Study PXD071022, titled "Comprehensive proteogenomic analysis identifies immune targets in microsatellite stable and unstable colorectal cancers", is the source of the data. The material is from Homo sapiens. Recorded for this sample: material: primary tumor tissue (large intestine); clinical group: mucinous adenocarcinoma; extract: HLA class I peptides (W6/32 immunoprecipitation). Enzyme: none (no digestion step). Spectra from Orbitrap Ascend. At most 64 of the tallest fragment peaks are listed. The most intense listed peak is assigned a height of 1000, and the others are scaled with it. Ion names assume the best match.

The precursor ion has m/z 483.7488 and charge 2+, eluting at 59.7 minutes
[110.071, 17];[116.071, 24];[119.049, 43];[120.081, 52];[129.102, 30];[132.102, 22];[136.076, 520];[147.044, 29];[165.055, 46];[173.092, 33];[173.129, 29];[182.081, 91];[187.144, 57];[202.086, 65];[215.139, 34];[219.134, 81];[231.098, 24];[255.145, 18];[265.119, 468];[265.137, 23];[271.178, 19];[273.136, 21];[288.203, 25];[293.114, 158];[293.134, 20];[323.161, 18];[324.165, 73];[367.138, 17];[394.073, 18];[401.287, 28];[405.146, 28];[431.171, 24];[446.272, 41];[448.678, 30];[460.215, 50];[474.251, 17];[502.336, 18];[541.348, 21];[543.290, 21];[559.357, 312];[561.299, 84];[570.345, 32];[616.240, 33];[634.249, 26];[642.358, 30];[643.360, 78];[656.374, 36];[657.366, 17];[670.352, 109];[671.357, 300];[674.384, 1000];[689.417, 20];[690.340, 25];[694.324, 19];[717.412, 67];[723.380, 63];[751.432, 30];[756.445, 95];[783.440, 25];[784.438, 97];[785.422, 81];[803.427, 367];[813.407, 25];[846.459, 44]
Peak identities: 132.10 = y1, 136.08 = imm Y, 187.14 = int(TI-CO), 215.14 = int(TI), 265.12 = a2, 271.18 = y2-NH3, 288.20 = y2, 293.11 = b2, 401.29 = y3, 502.34 = y4, 541.35 = y5-H2O, 559.36 = y5, 656.37 = y6-H2O, 674.38 = y6, 785.42 = y7-H2O, 803.43 = y7
Putative peptide: YEDGTIRI, 0.99
Mods: none
Elemental formula: C42H67N11O15
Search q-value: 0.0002
Protein match: Angio-associated migratory cell protein (AAMP, Q13685)
Protein positions: 234-241
Species: Homo sapiens
Order taken from the database: none